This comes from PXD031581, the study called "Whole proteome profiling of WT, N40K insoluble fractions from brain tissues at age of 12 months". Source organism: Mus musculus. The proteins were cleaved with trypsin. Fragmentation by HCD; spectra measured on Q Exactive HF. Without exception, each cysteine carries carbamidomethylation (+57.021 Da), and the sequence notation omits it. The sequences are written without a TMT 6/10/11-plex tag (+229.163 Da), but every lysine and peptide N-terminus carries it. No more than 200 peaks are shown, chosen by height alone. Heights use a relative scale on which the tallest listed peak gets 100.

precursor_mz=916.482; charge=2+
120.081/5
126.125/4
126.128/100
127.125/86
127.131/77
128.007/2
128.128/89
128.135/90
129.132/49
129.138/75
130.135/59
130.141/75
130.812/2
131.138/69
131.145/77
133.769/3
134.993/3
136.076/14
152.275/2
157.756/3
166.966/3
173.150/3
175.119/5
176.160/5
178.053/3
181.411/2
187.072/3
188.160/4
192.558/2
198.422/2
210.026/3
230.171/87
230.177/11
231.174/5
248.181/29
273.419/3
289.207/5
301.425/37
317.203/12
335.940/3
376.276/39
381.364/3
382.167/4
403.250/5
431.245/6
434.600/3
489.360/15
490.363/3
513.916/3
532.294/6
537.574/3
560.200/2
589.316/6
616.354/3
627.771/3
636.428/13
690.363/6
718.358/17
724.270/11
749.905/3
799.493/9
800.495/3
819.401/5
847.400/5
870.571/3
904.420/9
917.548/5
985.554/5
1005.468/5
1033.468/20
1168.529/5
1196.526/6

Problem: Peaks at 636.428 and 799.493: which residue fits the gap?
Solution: The two peaks differ by 163.065; this matches tyrosine (Y), residue mass 163.063.

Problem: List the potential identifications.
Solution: SNTGEEGEYFLK, secure, 99%

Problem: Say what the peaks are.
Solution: 120.08 F immonium, 126.13 tag reporter, 126.13 tag reporter, 127.13 tag reporter, 127.13 tag reporter, 128.13 tag reporter, 128.14 tag reporter, 129.13 tag reporter, 129.14 tag reporter, 130.14 tag reporter, 130.14 tag reporter, 131.14 tag reporter, 131.15 tag reporter, 136.08 Y immonium, 187.07 internal GE, 230.17 whole tag, 231.17 whole tag+i, 289.21 a1, 317.20 b1, 376.28 y1, 403.25 a2, 431.25 b2, 489.36 y2, 490.36 y2+i, 532.29 b3, 589.32 b4, 636.43 y3, 690.36 a5, 718.36 b5, 799.49 y4, 800.50 y4+i, 819.40 a6, 847.40 b6, 904.42 b7, 985.55 y6, 1005.47 a8, 1033.47 b8, 1168.53 a9, 1196.53 b9

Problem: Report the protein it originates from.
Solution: RNA-binding protein Nova-2 (Nova2, A0A1W2P872), residues 25 to 36.

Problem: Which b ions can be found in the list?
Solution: b1, b2, b3, b4, b5, b6, b7, b8 and b9.